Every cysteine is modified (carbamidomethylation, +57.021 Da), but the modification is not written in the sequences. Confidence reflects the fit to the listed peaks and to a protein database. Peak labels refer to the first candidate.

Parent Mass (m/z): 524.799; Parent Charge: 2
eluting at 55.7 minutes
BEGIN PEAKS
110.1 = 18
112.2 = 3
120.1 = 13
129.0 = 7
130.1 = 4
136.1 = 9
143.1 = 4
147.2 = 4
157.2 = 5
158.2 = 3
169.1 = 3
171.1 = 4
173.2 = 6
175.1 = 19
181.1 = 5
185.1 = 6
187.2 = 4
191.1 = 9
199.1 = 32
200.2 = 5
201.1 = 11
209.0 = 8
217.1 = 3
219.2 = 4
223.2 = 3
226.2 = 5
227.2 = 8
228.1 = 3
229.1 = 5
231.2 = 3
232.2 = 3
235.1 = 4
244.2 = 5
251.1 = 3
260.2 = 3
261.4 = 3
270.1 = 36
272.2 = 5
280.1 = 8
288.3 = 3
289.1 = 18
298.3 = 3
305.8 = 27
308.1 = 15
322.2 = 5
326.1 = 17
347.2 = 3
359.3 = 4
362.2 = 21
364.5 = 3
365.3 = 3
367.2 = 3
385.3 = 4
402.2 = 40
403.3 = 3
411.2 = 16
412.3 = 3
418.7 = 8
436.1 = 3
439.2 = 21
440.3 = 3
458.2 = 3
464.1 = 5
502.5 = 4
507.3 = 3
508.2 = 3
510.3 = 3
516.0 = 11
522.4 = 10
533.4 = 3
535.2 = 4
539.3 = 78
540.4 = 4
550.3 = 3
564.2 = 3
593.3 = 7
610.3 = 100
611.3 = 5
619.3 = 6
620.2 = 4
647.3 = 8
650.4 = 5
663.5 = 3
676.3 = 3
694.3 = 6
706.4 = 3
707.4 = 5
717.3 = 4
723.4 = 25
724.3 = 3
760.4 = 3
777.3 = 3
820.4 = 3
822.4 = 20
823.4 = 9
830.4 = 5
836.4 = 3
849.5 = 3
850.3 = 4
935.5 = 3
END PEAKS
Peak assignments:
y1	175.1
y2	289.1
y3	402.2
y4	539.3
y4++	270.1
y5	610.3
y5++	305.8
y6	723.4
y6++	362.2
y7	836.4
b3	326.1
b4	439.2
b5	510.3
b6	647.3
b7	760.4
y5-NH3	593.3
y6-NH3	706.4
b3-H2O	308.1
a2	185.1
a4	411.2
prec-H2O++	516.0
immonium H	110.1
y3 iso1	403.3
b4 iso1	440.3
y4 iso1	540.4
y5 iso1	611.3
y6 iso1	724.3
ID: [Gln->pyro-Glu]-QTLLAHLNR
ID confidence: firm
Calculated monoisotopic mass: 1047.5825 Da | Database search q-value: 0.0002 | Precursor neutral mass: 1047.583 Da

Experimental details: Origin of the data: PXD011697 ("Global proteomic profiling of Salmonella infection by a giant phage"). The sample was taken from Salmonella phage SPN3US. Sample conditions: material: cells; medium: M9CA medium with glucose. Proteins were digested with trypsin. Note that the instrument was Orbitrap Fusion Lumos. Fragment tolerance: 0.5 m/z.